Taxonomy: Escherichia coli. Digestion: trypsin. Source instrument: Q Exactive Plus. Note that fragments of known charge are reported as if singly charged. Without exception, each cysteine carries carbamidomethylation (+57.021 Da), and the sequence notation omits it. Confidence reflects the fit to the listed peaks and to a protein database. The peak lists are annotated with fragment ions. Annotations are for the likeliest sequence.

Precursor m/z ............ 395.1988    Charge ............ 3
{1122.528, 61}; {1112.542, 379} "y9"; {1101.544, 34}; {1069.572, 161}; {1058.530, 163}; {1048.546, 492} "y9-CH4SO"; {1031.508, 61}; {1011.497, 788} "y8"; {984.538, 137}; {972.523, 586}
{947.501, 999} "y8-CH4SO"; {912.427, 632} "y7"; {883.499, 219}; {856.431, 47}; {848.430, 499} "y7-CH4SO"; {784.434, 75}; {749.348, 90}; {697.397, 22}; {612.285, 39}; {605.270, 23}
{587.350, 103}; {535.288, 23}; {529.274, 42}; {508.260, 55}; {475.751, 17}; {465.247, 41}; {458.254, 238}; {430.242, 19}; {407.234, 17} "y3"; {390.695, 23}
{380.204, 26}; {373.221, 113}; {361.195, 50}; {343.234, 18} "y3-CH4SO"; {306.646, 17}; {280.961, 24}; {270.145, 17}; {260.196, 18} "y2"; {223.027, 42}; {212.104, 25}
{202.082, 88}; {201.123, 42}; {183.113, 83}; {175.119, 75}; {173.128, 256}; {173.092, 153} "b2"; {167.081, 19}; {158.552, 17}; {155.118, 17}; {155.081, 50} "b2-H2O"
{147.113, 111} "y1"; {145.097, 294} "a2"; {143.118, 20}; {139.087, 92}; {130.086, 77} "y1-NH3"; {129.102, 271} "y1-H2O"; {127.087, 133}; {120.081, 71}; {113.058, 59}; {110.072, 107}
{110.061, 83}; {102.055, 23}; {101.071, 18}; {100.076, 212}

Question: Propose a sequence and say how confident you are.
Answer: ATVSM[+15.9949]RDM[+15.9949]LK
Match confidence: very high, 99%
Other candidates: none found

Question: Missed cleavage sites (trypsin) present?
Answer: 1: after R6.

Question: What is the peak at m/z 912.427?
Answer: The peak at m/z 912.427 is the ion y7, which here means the last 7 residues (SMRDMLK), charge 1+.

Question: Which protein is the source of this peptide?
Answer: Small ribosomal subunit protein uS2 (rpsB, P0A7V2), residues 2 to 11.